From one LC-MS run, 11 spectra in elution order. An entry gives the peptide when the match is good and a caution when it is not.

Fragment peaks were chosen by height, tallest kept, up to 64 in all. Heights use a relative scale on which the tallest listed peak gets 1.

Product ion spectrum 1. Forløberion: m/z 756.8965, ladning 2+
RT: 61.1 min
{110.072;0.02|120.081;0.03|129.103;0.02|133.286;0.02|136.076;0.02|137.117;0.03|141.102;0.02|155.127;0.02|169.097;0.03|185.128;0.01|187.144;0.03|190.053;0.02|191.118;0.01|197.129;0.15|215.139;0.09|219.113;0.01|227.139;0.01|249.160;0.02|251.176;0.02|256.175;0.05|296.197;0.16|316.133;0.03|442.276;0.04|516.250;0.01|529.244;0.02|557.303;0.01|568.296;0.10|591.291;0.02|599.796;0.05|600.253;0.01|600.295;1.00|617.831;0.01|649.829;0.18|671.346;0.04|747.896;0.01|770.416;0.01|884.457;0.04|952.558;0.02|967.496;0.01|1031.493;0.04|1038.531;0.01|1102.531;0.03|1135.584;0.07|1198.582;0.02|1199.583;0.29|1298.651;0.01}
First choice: LTVPAM[Oxidation]NVNDSVTK[Label:13C(6)15N(2)], 99%
Fragment matches:
137.117	y1-H2O
141.102	internal PA-CO
155.127	y1
169.097	internal PA
187.144	a2
197.129	b2-H2O
215.139	b2
256.175	y2
296.197	b3-H2O
316.133	internal PAM[Oxidation]
442.276	y4
516.250	y9 2+
529.244	internal PAM[Oxidation]NV
557.303	y5
568.296	y11-CH4SO 2+
591.291	y11-H2O 2+
600.295	y11 2+
617.831	y12-CH4SO 2+
649.829	y12 2+
671.346	y6
747.896	precursor-H2O 2+
770.416	y7
884.457	y8
967.496	y9-CH4SO
1031.493	y9
1038.531	y10-CH4SO
1102.531	y10
1135.584	y11-CH4SO
1199.583	y11
1298.651	y12

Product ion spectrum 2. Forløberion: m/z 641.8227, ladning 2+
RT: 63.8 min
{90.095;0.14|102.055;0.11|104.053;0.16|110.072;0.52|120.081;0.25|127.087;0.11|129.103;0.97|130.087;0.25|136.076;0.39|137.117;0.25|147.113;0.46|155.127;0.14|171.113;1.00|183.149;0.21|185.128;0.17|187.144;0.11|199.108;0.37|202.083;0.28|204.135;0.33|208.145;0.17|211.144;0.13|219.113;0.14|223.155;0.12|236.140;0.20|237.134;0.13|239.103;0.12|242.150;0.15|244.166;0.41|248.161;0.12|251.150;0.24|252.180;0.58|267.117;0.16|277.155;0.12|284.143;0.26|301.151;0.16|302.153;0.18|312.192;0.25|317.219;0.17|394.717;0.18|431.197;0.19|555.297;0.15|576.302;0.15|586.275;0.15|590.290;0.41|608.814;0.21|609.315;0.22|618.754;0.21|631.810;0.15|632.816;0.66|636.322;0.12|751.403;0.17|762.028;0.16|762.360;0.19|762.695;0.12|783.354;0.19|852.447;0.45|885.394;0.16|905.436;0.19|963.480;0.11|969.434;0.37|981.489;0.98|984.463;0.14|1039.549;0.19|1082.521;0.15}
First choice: [Acetyl]-MKETAEAYLGK, 85%
Fragment matches:
102.055	Imm-E
104.053	Imm-M
129.103	y1-H2O
130.087	y1-NH3
136.076	Imm-Y
147.113	y1
204.135	y2
284.143	b2-H2O
302.153	b2
317.219	y3
431.197	b3
555.297	y10 2+
632.816	precursor-H2O 2+
751.403	y7
852.447	y8
963.480	y9-H2O
981.489	y9

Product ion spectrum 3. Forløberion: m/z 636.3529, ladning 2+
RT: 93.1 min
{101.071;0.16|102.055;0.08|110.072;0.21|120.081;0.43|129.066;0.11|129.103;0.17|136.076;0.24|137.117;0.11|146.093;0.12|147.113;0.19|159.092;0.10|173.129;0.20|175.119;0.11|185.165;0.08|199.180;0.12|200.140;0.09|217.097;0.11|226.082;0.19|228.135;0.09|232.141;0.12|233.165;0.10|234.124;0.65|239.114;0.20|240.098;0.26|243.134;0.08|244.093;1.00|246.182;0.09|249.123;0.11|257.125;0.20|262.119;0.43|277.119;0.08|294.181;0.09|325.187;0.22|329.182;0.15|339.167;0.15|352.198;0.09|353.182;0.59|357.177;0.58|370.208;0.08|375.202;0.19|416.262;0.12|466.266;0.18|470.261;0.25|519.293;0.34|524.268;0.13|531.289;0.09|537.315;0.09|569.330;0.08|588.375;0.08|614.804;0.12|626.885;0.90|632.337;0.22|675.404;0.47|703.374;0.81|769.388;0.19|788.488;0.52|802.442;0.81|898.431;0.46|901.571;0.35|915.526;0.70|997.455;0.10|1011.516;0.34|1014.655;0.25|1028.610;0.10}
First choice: [Acetyl]-SNILVATDVAAR, 80%
Fragment matches:
102.055	a1
175.119	y1
226.082	b2-H2O
244.093	b2
329.182	a3
339.167	b3-H2O
357.177	b3
416.262	y4
470.261	b4
531.289	y5
569.330	b5
632.337	y6
703.374	y7
802.442	y8
915.526	y9
1028.610	y10

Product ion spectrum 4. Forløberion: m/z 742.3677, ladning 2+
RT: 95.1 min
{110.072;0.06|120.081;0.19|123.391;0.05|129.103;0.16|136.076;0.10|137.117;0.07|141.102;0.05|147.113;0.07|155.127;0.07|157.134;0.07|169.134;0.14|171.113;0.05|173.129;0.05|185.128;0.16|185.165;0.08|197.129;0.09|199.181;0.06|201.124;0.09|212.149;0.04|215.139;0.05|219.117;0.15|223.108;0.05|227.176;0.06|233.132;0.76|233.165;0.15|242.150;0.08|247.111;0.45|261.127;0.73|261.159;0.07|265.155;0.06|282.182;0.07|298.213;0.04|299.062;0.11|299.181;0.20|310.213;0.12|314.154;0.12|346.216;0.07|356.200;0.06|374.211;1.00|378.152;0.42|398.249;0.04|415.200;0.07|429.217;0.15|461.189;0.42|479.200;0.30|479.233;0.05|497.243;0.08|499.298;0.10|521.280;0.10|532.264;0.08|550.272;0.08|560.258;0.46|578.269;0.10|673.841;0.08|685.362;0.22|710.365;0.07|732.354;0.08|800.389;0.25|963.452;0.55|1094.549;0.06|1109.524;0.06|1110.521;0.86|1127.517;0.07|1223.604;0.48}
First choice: M[Oxidation]LLFYDGETVSGK[Label:13C(6)15N(2)], 99%
Fragment matches:
120.081	Imm-F
136.076	Imm-Y
137.117	y1-H2O
155.127	y1
173.129	internal TV-CO
197.129	b2-CH4SO
199.181	internal LL-CO
201.124	internal TV
212.149	y2
227.176	internal LL
233.132	a2
233.165	internal LF-CO
261.127	b2
261.159	internal LF
299.181	y3
310.213	b3-CH4SO
346.216	a3
356.200	b3-H2O
374.211	b3
398.249	y4
499.298	y5
521.280	b4
685.362	y7
710.365	precursor-CH4SO 2+
800.389	y8
963.452	y9
1110.521	y10
1223.604	y11

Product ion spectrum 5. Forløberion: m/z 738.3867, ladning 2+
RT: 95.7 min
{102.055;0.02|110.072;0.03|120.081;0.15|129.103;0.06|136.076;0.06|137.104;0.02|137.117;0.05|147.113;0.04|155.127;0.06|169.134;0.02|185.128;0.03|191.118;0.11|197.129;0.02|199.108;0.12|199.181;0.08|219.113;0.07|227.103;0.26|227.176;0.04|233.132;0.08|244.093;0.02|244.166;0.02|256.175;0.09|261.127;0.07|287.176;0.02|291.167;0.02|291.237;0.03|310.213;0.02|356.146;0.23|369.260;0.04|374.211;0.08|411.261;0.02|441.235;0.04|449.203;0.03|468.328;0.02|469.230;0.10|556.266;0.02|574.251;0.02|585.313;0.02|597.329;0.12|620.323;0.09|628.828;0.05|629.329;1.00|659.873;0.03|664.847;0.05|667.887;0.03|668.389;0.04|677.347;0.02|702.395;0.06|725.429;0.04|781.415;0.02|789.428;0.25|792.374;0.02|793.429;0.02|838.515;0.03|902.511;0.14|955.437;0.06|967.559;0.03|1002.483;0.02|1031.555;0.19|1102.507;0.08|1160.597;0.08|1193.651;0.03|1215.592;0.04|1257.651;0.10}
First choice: FAPEEISSM[Oxidation]VLTK[Label:13C(6)15N(2)], 90%
Fragment matches:
102.055	Imm-E
120.081	Imm-F
137.117	y1-H2O
155.127	y1
191.118	a2
199.108	internal PE-CO
219.113	b2
227.103	internal PE
256.175	y2
356.146	internal PEE
369.260	y3
468.328	y4
469.230	internal PEEI
556.266	internal PEEIS
574.251	b5
597.329	y11-CH4SO 2+
620.323	y11-H2O 2+
629.329	y11 2+
664.847	y12 2+
702.395	y6
725.429	y7-CH4SO
789.428	y7
838.515	y8-CH4SO
902.511	y8
967.559	y9-CH4SO
1031.555	y9
1160.597	y10
1193.651	y11-CH4SO
1257.651	y11

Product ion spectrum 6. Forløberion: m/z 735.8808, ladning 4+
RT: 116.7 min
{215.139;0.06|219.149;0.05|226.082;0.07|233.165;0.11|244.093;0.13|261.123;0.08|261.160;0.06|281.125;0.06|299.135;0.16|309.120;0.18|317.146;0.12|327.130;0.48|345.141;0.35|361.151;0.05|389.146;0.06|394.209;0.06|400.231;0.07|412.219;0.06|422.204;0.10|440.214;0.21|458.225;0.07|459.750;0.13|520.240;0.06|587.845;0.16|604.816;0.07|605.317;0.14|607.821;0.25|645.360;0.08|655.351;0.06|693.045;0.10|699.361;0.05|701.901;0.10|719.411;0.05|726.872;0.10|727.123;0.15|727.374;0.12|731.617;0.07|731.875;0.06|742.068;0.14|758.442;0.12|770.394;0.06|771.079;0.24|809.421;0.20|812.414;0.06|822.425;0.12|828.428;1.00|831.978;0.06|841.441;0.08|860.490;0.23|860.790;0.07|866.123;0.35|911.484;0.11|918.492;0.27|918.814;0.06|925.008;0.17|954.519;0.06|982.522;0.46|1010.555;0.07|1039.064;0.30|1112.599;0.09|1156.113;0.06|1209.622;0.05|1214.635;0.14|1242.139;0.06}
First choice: [Acetyl]-SGGTLGDSFLDEGFLLDKKPGVHQPQR, 85%
Fragment matches:
215.139	internal TL
226.082	b3-H2O
233.165	internal FL-CO
244.093	b3
261.160	internal FL
317.146	a4
327.130	b4-H2O
345.141	b4
400.231	y3
440.214	b5-H2O
458.225	b5
459.750	y8 2+
587.845	y10 2+
645.360	y11 2+
655.351	y17 3+
693.045	y18 3+
701.901	y12 2+
731.617	precursor-NH3 4+
742.068	y19 3+
758.442	y13 2+
771.079	y20 3+
809.421	y21 3+
828.428	y22 3+
831.978	y14 2+
860.490	y15 2+
866.123	y23 3+
918.492	y8
918.814	y25 3+
925.008	y16 2+
982.522	y17 2+
1039.064	y18 2+
1112.599	y19 2+
1156.113	y20 2+
1242.139	y22 2+

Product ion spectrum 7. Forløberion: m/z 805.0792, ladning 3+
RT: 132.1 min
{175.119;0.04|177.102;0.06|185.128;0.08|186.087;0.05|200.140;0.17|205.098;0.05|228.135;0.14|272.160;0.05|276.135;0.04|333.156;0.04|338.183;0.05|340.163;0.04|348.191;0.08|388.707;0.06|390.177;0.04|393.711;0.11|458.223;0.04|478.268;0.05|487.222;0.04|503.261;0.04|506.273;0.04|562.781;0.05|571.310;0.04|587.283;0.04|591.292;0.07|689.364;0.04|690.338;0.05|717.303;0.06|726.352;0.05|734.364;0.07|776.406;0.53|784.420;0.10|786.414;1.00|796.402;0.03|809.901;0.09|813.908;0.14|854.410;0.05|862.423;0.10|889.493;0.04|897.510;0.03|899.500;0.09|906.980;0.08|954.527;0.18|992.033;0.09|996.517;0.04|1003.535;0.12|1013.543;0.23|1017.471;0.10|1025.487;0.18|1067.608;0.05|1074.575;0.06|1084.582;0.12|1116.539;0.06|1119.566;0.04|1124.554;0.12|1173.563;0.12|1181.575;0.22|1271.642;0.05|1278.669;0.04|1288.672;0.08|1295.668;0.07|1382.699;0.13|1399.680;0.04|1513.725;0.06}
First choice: QKPM[Oxidation]EIAGYVGFANLPNQVYR picked at isotope +2, 90%
Fragment matches:
175.119	y1
276.135	internal GFA
333.156	internal FAN
338.183	y2
340.163	internal PNQ
388.707	y6 2+
390.177	internal GFAN
487.222	internal PM[Oxidation]EI
587.283	b11-NH3 2+
689.364	y12 2+
726.352	b6-NH3
776.406	y6
796.402	b7-H2O
809.901	b15-NH3 2+
854.410	b8-NH3
889.493	y7
1003.535	y8
1017.471	b9-NH3
1074.575	y9
1116.539	b10-NH3
1173.563	b11-NH3
1278.669	y11

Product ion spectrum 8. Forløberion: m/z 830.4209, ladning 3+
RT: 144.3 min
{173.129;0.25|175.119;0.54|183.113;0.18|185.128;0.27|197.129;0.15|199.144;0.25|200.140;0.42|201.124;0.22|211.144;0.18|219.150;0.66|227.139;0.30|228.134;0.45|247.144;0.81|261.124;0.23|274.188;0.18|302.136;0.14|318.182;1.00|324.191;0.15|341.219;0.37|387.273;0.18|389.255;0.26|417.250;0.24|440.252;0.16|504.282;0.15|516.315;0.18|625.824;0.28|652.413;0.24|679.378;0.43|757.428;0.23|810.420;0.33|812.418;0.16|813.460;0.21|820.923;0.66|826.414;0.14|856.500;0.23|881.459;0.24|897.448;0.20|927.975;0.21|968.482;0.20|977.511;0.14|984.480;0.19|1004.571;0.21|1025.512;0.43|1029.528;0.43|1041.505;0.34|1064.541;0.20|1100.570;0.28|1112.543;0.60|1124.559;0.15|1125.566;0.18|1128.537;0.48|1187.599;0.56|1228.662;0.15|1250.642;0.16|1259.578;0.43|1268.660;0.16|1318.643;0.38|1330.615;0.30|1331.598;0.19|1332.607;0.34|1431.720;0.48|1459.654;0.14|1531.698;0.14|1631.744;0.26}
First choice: VFAVSGPVVTAEAMSGSAM[Oxidation]YELVR picked at isotope +2, 60%; VFAVSGPVVTAEAM[Oxidation]SGSAMYELVR picked at isotope +2, 35%
Fragment matches for the leading candidate:
173.129	internal VT-CO
175.119	y1
183.113	internal VT-H2O
197.129	internal PV
199.144	internal VV
201.124	internal VT
219.150	a2
247.144	b2
274.188	y2
302.136	internal TAE
318.182	b3
387.273	y3
389.255	a4
417.250	b4
504.282	b5
516.315	y4
679.378	y5
757.428	b8
826.414	y6
856.500	b9
897.448	y7
977.511	y9-CH4SO
984.480	y8
1041.505	y9
1064.541	y10-CH4SO
1112.543	y22-NH3 2+
1128.537	y10
1228.662	b13
1259.578	y11
1330.615	y12
1459.654	y13
1631.744	y15

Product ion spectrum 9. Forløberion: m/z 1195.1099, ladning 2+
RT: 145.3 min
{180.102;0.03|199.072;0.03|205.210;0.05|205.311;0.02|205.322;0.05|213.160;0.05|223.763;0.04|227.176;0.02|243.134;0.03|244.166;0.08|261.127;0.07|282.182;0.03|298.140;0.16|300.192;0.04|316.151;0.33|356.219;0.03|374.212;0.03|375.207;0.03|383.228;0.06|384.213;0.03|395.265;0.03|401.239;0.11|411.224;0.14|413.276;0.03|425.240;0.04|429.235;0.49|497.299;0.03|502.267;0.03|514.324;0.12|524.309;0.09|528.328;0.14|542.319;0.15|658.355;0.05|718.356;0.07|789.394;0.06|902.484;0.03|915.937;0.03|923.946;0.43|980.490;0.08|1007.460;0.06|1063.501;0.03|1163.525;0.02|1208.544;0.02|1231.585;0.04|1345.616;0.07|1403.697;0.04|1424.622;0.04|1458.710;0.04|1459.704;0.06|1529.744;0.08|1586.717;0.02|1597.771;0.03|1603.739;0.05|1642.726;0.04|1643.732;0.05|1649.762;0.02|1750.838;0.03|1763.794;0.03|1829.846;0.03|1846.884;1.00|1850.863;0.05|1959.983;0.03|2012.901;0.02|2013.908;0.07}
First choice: ESVLIPGYALNC[Nethylmaleimide]TIASQQMPK picked at isotope +1, 99%
Fragment matches:
199.072	b2-H2O
213.160	internal VL
227.176	internal LI
244.166	y2
282.182	internal SVL-H2O
298.140	b3-H2O
300.192	internal SVL
316.151	b3
375.207	y3
401.239	a4
411.224	b4-H2O
413.276	internal SVLI
429.235	b4
502.267	internal PGYAL
514.324	a5
524.309	b5-H2O
542.319	b5
718.356	y6
789.394	y7
902.484	y8
923.946	y16 2+
980.490	y17 2+
1231.585	y10
1345.616	y11
1458.710	y12
1459.704	y12 M+1
1529.744	y13
1829.846	y16-NH3
1846.884	y16
1959.983	y17

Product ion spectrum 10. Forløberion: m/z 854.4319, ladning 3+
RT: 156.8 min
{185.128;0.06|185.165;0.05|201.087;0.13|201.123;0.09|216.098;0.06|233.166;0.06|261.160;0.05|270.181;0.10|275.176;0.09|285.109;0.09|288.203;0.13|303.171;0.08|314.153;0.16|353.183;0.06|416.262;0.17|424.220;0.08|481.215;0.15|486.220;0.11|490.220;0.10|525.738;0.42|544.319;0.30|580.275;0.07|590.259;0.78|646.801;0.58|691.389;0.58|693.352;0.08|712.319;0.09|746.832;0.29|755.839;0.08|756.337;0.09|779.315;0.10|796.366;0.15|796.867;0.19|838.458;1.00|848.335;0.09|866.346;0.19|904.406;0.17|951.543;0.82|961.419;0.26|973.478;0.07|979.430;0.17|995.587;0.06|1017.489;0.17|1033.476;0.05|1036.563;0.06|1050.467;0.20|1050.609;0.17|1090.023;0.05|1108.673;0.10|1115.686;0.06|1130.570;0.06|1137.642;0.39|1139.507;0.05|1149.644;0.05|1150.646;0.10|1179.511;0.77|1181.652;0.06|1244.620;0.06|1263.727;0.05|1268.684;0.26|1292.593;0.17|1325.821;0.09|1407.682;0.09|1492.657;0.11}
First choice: no reliable match

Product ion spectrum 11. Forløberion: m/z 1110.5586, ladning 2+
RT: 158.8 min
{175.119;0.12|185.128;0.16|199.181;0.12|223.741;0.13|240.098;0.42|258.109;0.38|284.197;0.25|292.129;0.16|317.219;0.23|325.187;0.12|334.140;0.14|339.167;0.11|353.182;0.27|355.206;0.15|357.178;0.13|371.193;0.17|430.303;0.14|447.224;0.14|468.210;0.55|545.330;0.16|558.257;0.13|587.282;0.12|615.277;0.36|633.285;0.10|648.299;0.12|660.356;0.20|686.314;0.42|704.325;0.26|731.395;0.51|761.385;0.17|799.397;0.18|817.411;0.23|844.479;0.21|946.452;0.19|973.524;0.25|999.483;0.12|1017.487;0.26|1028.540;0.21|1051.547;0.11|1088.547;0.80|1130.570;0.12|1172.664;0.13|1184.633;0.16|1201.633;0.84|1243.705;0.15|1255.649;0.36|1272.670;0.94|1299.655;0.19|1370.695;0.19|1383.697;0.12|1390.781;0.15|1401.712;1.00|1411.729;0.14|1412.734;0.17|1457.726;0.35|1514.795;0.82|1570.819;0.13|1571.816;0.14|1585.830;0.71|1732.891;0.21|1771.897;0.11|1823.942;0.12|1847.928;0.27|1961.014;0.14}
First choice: EQLDFALEAIDEIADDLGLK picked at isotope +2, 90%
Fragment matches:
185.128	internal AL
240.098	b2-H2O
258.109	b2
284.197	internal LGL
317.219	y3
334.140	internal DFA
353.182	b3-H2O
357.178	internal QLD
371.193	b3
430.303	y4
447.224	internal LDFA
468.210	b4-H2O
545.330	y5
615.277	b5-H2O
633.285	b5
660.356	y6
686.314	b6-H2O
704.325	b6
731.395	y7
799.397	b7-H2O
817.411	b7
844.479	y8
946.452	b8
973.524	y9
999.483	b9-H2O
1017.487	b9
1088.547	y10
1130.570	b10
1201.633	y11
1255.649	y12-NH3
1272.670	y12
1383.697	y13-H2O
1401.712	y13
1514.795	y14
1585.830	y15
1732.891	y16
1847.928	y17
1961.014	y18

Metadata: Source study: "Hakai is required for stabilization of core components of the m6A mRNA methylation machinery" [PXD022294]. Origin (species): Drosophila melanogaster. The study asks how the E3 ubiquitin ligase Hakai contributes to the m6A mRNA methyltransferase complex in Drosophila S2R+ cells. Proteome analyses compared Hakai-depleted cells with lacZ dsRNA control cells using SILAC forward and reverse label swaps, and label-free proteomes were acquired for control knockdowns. Conditions of this sample: strain: S2R+; material: cells; silac mix: Hakai knockdown (heavy) vs lacZ control knockdown (light), forward. Protease: trypsin. Instrument: Q Exactive Plus; fragmentation: HCD.